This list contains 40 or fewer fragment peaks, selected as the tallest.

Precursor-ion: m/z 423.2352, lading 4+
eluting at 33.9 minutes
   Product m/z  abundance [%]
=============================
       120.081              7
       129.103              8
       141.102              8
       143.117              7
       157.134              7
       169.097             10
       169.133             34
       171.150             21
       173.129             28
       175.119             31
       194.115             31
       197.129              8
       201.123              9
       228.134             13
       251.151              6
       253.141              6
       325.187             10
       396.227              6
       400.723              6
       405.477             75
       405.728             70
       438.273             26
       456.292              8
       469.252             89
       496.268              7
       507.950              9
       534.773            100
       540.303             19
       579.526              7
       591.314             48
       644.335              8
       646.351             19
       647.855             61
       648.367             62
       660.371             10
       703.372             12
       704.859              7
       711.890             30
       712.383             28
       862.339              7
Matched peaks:
  175.119 y1+ +R
  644.335 y5+
  400.723 y6++ +R
  469.252 y7++ +H
  534.773 y8++ +M
  591.314 y9++ +L
  647.855 y10++ +L
  711.890 y11++ +Q
  507.950 y12+++ +V
  540.303 y13+++ +P
  405.477 y13++++
  169.097 b2+ +AP
  396.227 b4+ +VQ
  703.372 y11-NH3++
  141.102 a2+
  169.133 PV-CO internal
  197.129 PV internal
  228.134 VQ internal
  325.187 PVQ internal
  438.273 PVQL internal
  405.728 y13++++ isotope
Proposed peptide: APVQLLMHRPEKDR
P(correct): 99%
Alternatives: nothing close
Formula: C73H124N24O20S
Monoisotopic mass: 1688.9144 Da
Explained intensity: 70%
From protein: Protein Largen (PRR16, Q569H4)
Residues: 182-195
Neutral mass: 1688.912 Da
Order taken from the database: P10-D13

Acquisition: The sample is from Homo sapiens. Digestion of the proteins employed trypsin. Peptide fragmentation: HCD.